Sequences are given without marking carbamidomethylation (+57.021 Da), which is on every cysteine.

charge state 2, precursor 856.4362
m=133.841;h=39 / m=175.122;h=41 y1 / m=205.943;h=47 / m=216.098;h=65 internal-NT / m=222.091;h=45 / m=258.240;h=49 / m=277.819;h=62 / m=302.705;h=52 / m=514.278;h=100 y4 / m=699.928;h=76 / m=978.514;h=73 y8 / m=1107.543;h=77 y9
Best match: ILNTYEYSTIPQNR - strong, 90%
Modifications: none; Formula: C76H118N20O25; Error: +0.1 ppm; Explained intensity: 49%

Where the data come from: Proteins were proteolysed with trypsin.